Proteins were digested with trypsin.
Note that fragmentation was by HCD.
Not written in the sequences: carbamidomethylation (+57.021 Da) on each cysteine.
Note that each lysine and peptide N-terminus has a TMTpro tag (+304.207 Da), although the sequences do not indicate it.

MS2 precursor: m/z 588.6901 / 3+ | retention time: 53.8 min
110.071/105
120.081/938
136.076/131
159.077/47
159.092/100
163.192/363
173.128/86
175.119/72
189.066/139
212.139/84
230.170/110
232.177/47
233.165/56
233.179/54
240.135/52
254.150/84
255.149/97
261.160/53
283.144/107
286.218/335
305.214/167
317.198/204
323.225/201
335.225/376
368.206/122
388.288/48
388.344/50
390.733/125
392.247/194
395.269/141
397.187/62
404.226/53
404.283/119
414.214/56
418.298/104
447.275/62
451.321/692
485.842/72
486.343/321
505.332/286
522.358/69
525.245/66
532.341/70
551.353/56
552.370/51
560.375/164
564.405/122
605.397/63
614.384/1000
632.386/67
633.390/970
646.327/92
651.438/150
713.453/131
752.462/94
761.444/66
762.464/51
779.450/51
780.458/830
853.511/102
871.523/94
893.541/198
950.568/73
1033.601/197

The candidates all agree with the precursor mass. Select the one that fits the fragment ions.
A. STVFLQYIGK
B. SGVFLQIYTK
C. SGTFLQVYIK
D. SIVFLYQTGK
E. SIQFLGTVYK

E
Looking at matched b and y ions, we get 2 for A, 3 for B, 3 for C, 3 for D and 10 for E.

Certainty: confident, 99%
Peaks accounted for: 120.081 = imm(F); 136.076 = imm(Y); 159.077 = internal GT; 233.165 = internal FL-CO; 261.160 = internal FL; 305.214 = whole tag; 392.247 = b1; 451.321 = y1; 505.332 = b2; 605.397 = a3; 614.384 = y2; 633.390 = b3; 713.453 = y3; 752.462 = a4; 780.458 = b4; 853.511 = y5-H2O; 871.523 = y5; 893.541 = b5; 950.568 = b6; 1033.601 = b7-H2O